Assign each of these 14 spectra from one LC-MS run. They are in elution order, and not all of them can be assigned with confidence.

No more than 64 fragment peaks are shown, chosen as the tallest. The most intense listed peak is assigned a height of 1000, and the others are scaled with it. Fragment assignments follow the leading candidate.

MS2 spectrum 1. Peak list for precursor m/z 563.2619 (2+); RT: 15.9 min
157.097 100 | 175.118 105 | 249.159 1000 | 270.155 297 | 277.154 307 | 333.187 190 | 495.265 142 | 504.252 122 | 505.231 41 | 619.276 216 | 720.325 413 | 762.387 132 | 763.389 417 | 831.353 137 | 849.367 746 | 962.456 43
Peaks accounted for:
| m/z | ion |
|---|---|
| 175.118 | y1 |
| 249.159 | a2 |
| 277.154 | b2 |
| 333.187 | y3 |
| 505.231 | y5 |
| 619.276 | y6 |
| 720.325 | y7 |
| 831.353 | y8-H2O |
| 849.367 | y8 |
| 962.456 | y9 |
Leading candidate: YLETNGN(deam)GTR
Chance of being right: 50%
Runners-up: YLETN(deam)GNGTR 50%
These differ only in where the modification sits.

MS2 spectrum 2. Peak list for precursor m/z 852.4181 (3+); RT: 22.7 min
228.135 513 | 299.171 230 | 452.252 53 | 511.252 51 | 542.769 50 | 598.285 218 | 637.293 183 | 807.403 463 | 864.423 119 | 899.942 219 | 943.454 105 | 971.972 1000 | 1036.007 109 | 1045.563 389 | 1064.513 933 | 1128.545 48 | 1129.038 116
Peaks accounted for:
| m/z | ion |
|---|---|
| 228.135 | b2 |
| 299.171 | b3 |
| 807.403 | y15²⁺ |
| 864.423 | y16²⁺ |
| 899.942 | y17²⁺ |
| 943.454 | y18²⁺ |
| 971.972 | y19²⁺ |
| 1036.007 | y20²⁺ |
| 1064.513 | y21²⁺ |
| 1128.545 | y22²⁺ |
| 1129.038 | y22²⁺ M+1 |
Leading candidate: INAQGQGSANPIASNATAEGREQNR isolated at M+1
Chance of being right: 90%
Runners-up: n/a
Modified residues: none | Calculated mass: 2553.2280 Da | Share of listed intensity explained: 80% | Order not fixed by the main ion series: I1-N2, P11-R25

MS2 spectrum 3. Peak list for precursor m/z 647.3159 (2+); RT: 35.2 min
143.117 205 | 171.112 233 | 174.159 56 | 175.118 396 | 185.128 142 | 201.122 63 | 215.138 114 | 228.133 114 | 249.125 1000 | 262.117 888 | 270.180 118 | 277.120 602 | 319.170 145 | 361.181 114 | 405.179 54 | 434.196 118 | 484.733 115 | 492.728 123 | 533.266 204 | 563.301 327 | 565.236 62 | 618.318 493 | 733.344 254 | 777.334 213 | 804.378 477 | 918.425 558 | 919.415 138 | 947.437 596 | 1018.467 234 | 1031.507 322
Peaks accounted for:
| m/z | ion |
|---|---|
| 175.118 | y1 |
| 201.122 | int TV |
| 228.133 | int NL |
| 262.117 | b2 |
| 361.181 | y3 |
| 618.318 | y6 |
| 733.344 | y7 |
| 804.378 | y8 |
| 918.425 | y9 |
| 1031.507 | y10 |
Leading candidate: FNLNADGTVGER isolated at M+1
Chance of being right: 99%
Runners-up: n/a
Modified residues: none | Calculated mass: 1291.6157 Da | Share of listed intensity explained: 43% | Order not fixed by the main ion series: F1-N2, G7-V9, G10-E11

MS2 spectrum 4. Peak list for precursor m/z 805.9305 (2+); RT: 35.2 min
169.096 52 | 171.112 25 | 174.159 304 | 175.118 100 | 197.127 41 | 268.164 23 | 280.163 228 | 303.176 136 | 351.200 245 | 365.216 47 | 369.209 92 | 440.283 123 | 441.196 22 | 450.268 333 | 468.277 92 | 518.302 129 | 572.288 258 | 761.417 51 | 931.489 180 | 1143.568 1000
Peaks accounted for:
| m/z | ion |
|---|---|
| 169.096 | b2 |
| 175.118 | y1 |
| 197.127 | int PV |
| 268.164 | b3 |
| 351.200 | b4-H2O |
| 369.209 | b4 |
| 440.283 | a5 |
| 450.268 | b5-H2O |
| 468.277 | b5 |
| 572.288 | y11²⁺ |
| 931.489 | y9 |
| 1143.568 | y11 |
Leading candidate: APVTVPN(deam)GVTVTQNGR
Chance of being right: 90%
Runners-up: n/a
Modified residues: deamidation on N7 | Calculated mass: 1609.8424 Da | Share of listed intensity explained: 73% | Order not fixed by the main ion series: A1-P2, P6-N7, G8-G15

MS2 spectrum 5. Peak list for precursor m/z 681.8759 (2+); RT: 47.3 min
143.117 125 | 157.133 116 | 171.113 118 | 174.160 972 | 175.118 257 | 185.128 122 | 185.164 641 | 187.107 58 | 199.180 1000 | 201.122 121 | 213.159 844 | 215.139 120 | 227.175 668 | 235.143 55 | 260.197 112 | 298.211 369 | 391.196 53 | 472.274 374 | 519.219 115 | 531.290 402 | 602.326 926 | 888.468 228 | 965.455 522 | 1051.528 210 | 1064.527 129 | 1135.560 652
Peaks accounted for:
| m/z | ion |
|---|---|
| 143.117 | int AV-CO |
| 157.133 | int IA-CO |
| 171.113 | int AV |
| 185.128 | int IA |
| 187.107 | int VS |
| 199.180 | a2 |
| 227.175 | b2 |
| 260.197 | y2 |
| 298.211 | b3 |
| 472.274 | y4 |
| 965.455 | y8 |
| 1064.527 | y9 |
| 1135.560 | y10 |
Leading candidate: LIAVSENYPDLK isolated at M+1
Chance of being right: 90%
Runners-up: n/a
Modified residues: none | Calculated mass: 1360.7238 Da | Share of listed intensity explained: 47% | Order not fixed by the main ion series: S5-Y8, P9-D10, L11-K12

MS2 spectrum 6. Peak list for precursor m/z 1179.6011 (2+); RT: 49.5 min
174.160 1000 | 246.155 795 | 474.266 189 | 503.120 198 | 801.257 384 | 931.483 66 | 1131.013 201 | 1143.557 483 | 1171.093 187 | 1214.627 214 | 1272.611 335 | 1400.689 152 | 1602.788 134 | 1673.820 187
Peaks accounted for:
| m/z | ion |
|---|---|
| 246.155 | y2 |
| 474.266 | y4 |
| 931.483 | y9 |
| 1143.557 | y11 |
| 1214.627 | b11 |
| 1272.611 | y12 |
| 1400.689 | y13 |
| 1602.788 | y15 |
| 1673.820 | y16 |
Leading candidate: AQLEEIATTKEPDLTGADLDAR isolated at M+1
Chance of being right: 90%
Runners-up: n/a
Modified residues: none | Calculated mass: 2356.1758 Da | Share of listed intensity explained: 56% | Order not fixed by the main ion series: A1-I6, P12-D13, L14-D18, L19-D20, A21-R22

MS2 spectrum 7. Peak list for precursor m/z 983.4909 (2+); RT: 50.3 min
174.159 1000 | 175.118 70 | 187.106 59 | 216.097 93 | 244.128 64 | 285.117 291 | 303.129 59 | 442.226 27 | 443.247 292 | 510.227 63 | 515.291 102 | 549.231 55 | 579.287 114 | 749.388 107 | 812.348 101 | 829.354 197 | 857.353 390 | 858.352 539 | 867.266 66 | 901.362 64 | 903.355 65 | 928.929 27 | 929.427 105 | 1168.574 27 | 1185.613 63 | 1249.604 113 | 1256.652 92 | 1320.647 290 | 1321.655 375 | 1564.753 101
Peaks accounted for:
| m/z | ion |
|---|---|
| 175.118 | y1 |
| 216.097 | b2 |
| 244.128 | int VSG |
| 285.117 | b3-H2O |
| 303.129 | b3 |
| 515.291 | y5-CH4SO |
| 579.287 | y5 |
| 749.388 | y7 |
| 1185.613 | y12-CH4SO |
| 1249.604 | y12 |
| 1256.652 | y13-CH4SO |
| 1320.647 | y13 |
| 1321.655 | y13 M+1 |
Leading candidate: TNSVSGVAGENSLGLSLGM(ox)R isolated at M+1
Chance of being right: 90%
Runners-up: n/a
Modified residues: oxidation on M19 | Calculated mass: 1963.9633 Da | Share of listed intensity explained: 37% | Order not fixed by the main ion series: T1-N2, V4-V7, G9-L13, G14-L15, S16-M19

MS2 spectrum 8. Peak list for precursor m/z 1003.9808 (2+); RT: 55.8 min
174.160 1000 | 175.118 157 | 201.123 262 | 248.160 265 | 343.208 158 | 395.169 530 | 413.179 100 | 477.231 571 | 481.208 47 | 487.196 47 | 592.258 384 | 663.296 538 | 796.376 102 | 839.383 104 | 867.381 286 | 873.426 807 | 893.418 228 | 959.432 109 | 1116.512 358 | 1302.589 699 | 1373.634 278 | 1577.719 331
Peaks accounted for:
| m/z | ion |
|---|---|
| 201.123 | b2 |
| 248.160 | y2 |
| 477.231 | y4 |
| 592.258 | y5 |
| 663.296 | y6 |
| 873.426 | y8 |
| 1116.512 | y10 |
| 1302.589 | y11 |
| 1373.634 | y12 |
| 1577.719 | y14 |
Leading candidate: LSTQGFAWDQPIADNN(deam)TK
Chance of being right: 80%
Runners-up: LSTQGFAWDQPIADN(deam)NTK 15%
These differ only in where the modification sits.

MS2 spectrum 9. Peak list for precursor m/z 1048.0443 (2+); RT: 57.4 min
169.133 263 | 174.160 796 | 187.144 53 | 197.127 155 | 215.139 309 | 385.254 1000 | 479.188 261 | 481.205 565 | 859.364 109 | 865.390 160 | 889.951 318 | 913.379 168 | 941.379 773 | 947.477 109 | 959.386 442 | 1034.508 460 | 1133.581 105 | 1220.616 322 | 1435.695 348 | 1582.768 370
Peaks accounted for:
| m/z | ion |
|---|---|
| 187.144 | a2 |
| 197.127 | b2-H2O |
| 215.139 | b2 |
| 385.254 | y3 |
| 889.951 | y17²⁺ |
| 947.477 | y9 |
| 1034.508 | y10 |
| 1133.581 | y11 |
| 1220.616 | y12 |
| 1435.695 | y14 |
| 1582.768 | y15 |
Leading candidate: TLTPVFSQSVSSTSTADPLR isolated at M+1
Chance of being right: 90%
Runners-up: n/a
Modified residues: none | Calculated mass: 2093.0641 Da | Share of listed intensity explained: 50% | Order not fixed by the main ion series: T1-L2, P4-V5, S7-Q8, S12-D17, P18-R20

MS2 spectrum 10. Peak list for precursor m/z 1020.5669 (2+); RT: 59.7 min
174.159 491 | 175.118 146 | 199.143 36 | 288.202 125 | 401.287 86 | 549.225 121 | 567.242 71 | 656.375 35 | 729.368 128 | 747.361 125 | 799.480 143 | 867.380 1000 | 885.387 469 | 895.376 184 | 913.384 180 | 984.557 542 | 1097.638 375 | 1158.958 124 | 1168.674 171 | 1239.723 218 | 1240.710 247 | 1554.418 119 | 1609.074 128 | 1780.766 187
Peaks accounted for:
| m/z | ion |
|---|---|
| 175.118 | y1 |
| 199.143 | b2 |
| 288.202 | y2 |
| 401.287 | y3 |
| 799.480 | y7 |
| 984.557 | y9 |
| 1097.638 | y10 |
| 1168.674 | y11 |
| 1239.723 | y12 |
Leading candidate: VVTSADNLAALNAGNQVILR isolated at M+1
Chance of being right: 85%
Runners-up: n/a
Modified residues: none | Calculated mass: 2038.1171 Da | Share of listed intensity explained: 34% | Order not fixed by the main ion series: T3-L8, N12-A13, G14-V17

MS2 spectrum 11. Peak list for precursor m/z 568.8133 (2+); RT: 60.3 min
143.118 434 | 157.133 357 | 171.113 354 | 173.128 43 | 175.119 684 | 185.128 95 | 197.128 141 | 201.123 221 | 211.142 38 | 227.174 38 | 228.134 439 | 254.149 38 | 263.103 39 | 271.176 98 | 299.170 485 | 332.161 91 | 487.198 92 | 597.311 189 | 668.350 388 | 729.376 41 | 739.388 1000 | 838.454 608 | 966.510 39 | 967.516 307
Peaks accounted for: nothing assigned
Leading candidate: not identified

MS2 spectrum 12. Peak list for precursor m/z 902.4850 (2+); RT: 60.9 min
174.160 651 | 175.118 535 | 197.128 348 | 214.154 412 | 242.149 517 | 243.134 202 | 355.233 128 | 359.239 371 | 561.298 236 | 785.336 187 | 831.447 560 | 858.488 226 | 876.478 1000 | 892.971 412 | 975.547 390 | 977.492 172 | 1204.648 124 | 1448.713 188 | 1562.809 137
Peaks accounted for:
| m/z | ion |
|---|---|
| 175.118 | y1 |
| 214.154 | a2 |
| 242.149 | b2 |
| 243.134 | int IE |
| 355.233 | b3 |
| 359.239 | y3 |
| 561.298 | y5 |
| 876.478 | y8 |
| 892.971 | p-H2O²⁺ |
| 975.547 | y9 |
| 1204.648 | y11 |
| 1448.713 | y13 |
Leading candidate: QLIEDTQVTTLSDALR isolated at M+1
Chance of being right: 99%
Runners-up: n/a
Modified residues: none | Calculated mass: 1801.9422 Da | Share of listed intensity explained: 66% | Order not fixed by the main ion series: Q1-L2, E4-D5, T6-Q7, T9-L11, S12-D13, A14-L15

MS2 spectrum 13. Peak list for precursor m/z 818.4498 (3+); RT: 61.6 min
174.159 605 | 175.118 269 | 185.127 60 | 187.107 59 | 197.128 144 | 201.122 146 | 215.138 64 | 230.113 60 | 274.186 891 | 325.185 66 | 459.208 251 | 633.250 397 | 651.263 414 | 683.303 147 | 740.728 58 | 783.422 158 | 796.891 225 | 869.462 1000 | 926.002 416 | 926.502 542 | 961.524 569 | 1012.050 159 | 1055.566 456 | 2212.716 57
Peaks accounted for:
| m/z | ion |
|---|---|
| 175.118 | y1 |
| 185.127 | int AL |
| 197.128 | b2-H2O |
| 215.138 | b2 |
| 230.113 | int TQ |
| 274.186 | y2 |
| 325.185 | b3-H2O |
| 783.422 | y14²⁺ |
| 869.462 | y16²⁺ |
| 926.002 | y17²⁺ |
| 926.502 | y17²⁺ M+1 |
| 961.524 | y18²⁺ |
| 1012.050 | y19²⁺ |
| 1055.566 | y20²⁺ |
Leading candidate: ITQSTALTAGLPSDLLNNRPDVR isolated at M+1
Chance of being right: 90%
Runners-up: n/a
Modified residues: none | Calculated mass: 2451.3082 Da | Share of listed intensity explained: 67% | Order not fixed by the main ion series: I1-T2, T8-A9, G10-D21

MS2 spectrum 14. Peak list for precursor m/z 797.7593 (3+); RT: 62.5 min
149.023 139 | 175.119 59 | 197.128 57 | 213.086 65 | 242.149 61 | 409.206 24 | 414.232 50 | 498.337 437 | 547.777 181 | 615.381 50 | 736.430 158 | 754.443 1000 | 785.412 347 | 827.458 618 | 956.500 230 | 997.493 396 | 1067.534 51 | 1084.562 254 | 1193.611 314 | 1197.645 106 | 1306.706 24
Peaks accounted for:
| m/z | ion |
|---|---|
| 175.119 | y1 |
| 197.128 | int VP |
| 213.086 | int PD |
| 242.149 | int IQ |
| 409.206 | int VPDP |
| 414.232 | y7²⁺ |
| 547.777 | b10²⁺ |
| 615.381 | y5 |
| 785.412 | b7 |
| 827.458 | y7 |
| 956.500 | y8 |
| 997.493 | b9 |
| 1067.534 | y9-NH3 |
| 1084.562 | y9 |
| 1193.611 | b11 |
| 1197.645 | y10 |
| 1306.706 | b12 |
Leading candidate: DVRVESVPDPVIQEPDDVILR isolated at M+1
Chance of being right: 90%
Runners-up: n/a
Modified residues: none | Calculated mass: 2389.2489 Da | Share of listed intensity explained: 62% | Order not fixed by the main ion series: D1-V7, P8-D9, P15-D16, D17-L20

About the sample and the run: The sample: organism: Homo sapiens; material: dental calculus (ancient). Cleavage enzyme: trypsin. Analysis was carried out on Q Exactive HF.